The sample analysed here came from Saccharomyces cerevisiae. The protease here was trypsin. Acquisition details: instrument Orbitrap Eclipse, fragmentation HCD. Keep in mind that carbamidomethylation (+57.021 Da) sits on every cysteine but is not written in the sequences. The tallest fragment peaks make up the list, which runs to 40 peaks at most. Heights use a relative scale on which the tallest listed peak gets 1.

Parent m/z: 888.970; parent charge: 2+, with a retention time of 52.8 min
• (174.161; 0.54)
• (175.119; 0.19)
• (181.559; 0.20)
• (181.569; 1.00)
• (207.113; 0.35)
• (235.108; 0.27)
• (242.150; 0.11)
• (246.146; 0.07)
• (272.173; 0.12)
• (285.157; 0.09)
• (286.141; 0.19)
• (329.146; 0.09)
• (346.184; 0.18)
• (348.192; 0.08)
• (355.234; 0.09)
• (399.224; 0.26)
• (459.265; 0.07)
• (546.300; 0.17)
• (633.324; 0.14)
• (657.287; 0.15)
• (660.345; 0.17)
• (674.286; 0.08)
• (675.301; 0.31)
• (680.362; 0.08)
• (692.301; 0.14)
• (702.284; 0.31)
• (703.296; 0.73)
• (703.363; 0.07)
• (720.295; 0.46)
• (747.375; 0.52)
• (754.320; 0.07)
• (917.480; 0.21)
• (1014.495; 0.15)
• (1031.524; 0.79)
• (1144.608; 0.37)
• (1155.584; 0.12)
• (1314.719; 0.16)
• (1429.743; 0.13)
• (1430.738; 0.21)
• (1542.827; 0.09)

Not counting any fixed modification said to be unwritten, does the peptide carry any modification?
Yes, the following: acetylation on K5 and acetylation on K8.

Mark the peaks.
175.12,y1 +R
346.18,y3 +GN
459.27,y4 +L
546.30,y5 +S
660.35,y6 +N
747.38,y7 +S
917.48,y8 +K(ac)
1031.52,y9 +N
1144.61,y10 +L
1314.72,y11 +K(ac)
1429.74,y12 +D
1542.83,y13 +L
235.11,b2 +AY
348.19,b3 +L
633.32,b5 +DK(ac)
1014.50,y9-17
207.11,a2
285.16,int(NK(ac))
286.14,int(DK(ac))
399.22,int(LDK(ac))
1430.74,y12 13C

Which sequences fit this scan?
1. AYLDK(ac)LNK(ac)SNSLGNR (confidence 90%)

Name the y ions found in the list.
y1, y3, y4, y5, y6, y7, y8, y9, y10, y11, y12 and y13.